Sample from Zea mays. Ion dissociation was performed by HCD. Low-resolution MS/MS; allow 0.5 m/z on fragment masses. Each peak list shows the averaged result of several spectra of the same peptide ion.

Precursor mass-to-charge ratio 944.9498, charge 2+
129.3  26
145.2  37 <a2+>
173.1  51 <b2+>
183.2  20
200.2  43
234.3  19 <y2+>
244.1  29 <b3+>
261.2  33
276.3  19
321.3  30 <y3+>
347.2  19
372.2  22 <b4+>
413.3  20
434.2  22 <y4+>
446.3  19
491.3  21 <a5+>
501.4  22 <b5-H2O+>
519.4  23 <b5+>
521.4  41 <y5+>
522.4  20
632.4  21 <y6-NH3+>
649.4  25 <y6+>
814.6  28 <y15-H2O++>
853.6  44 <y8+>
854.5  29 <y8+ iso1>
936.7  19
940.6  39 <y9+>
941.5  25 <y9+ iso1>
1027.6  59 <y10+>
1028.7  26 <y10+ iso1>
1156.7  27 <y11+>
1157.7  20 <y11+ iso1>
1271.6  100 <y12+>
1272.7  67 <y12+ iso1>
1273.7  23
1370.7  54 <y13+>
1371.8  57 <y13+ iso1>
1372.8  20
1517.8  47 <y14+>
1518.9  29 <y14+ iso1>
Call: TAAQFVDESSGFQSLSSK
Confidence: 99%
Runners-up: -
PTMs: none; Elemental formula: C81H125N21O31; Share of listed intensity explained: 78%; Order not fixed by the main ion series: T1-A2, G11-F12, S17-K18